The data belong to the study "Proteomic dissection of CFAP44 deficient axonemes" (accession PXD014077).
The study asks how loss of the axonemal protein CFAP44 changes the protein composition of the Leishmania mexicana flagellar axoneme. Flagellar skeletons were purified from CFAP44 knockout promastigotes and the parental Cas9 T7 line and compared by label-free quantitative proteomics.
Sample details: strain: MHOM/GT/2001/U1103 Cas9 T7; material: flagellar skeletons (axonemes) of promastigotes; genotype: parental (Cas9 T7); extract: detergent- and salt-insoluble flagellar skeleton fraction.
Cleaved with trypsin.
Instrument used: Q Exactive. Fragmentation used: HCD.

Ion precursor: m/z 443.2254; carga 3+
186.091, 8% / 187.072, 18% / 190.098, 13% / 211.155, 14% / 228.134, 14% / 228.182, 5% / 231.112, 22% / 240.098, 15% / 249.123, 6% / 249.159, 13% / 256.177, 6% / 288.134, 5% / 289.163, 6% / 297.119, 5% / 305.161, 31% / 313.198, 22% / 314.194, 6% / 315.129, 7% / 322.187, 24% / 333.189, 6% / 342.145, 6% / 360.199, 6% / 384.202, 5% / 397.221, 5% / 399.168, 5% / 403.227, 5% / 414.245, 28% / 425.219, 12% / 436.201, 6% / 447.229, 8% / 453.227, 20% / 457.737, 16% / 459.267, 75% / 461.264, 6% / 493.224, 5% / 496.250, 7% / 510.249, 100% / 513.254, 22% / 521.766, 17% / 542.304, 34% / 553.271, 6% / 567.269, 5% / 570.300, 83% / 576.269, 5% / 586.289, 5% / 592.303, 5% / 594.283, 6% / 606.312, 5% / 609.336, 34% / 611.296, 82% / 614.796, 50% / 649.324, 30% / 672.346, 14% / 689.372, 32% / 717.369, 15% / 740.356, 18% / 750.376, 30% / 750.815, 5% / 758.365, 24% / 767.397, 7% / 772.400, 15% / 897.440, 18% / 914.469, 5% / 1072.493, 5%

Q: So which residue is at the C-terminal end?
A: Arginine (R)

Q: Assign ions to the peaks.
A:
322.187,y2
453.227,y3
510.249,y4
611.296,y5
758.365,y6
1072.493,y9
256.177,b2
313.198,b3
570.300,b5
717.369,b6
305.161,y2-NH3
436.201,y3-NH3
493.224,y4-NH3
740.356,y6-H2O
425.219,b4-NH3
553.271,b5-NH3
228.182,a2
542.304,a5
689.372,a6
187.072,internal-GE
231.112,internal-FT-H2O
249.123,internal-FT
297.119,internal-GEQ-H2O
315.129,internal-GEQ

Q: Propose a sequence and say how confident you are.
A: RVGEQFTGMFR
Match confidence: secure

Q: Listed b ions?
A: b2, b3, b5 and b6.

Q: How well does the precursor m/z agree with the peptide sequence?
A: Error +3.1 ppm vs. calculated m/z 443.2240.

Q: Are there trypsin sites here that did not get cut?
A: Count: 1. Location: after R1.

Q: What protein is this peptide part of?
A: Tubulin beta chain (LMXM_32_0794, E9B3R4), residues 430 to 440; it is shared, with other genes numbering 3.